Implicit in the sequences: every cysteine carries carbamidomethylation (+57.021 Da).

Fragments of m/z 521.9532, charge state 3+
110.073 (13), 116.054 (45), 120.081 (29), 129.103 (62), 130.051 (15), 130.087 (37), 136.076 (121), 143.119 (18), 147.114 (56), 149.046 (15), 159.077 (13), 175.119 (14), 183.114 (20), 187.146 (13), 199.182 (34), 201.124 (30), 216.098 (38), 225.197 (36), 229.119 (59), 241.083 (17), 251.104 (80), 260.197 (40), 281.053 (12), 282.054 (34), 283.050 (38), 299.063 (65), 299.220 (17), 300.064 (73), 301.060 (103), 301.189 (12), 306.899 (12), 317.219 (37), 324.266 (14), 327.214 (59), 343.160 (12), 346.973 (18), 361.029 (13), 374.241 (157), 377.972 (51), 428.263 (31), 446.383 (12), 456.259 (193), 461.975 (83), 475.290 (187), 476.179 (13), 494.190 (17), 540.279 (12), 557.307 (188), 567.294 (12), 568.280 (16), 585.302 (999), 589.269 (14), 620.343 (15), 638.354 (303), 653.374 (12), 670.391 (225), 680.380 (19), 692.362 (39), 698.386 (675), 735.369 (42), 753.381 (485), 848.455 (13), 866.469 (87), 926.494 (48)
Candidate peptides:
1. RGLEELIDYTGGLK, almost certain
Monoisotopic mass: 1562.8304 Da
Precursor error: +4.7 ppm
Backbone bonds with an ion: 11 of 13
Species: Homo sapiens
Order not fixed by the main ion series: R1-L3
Fragment ions: 129.103 y1-H2O+ | 130.087 y1-NH3+ | 136.076 immonium Y | 147.114 y1+ | 159.077 TG internal | 201.124 ID-CO internal | 216.098 TGG internal | 229.119 ID internal | 260.197 y2+ | 299.220 a3+ | 317.219 y3+ | 327.214 b3+ | 374.241 y4+ | 428.263 a4+ | 456.259 b4+ | 475.290 y5+ | 557.307 a5+ | 567.294 b5-H2O+ | 568.280 b5-NH3+ | 585.302 b5+ | 620.343 y6-H2O+ | 638.354 y6+ | 670.391 a6+ | 680.380 b6-H2O+ | 698.386 b6+ | 735.369 y7-H2O+ | 753.381 y7+ | 848.455 y8-H2O+ | 866.469 y8+ | 926.494 b8+

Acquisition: The analysed material came from Homo sapiens. Fragmentation was done with HCD.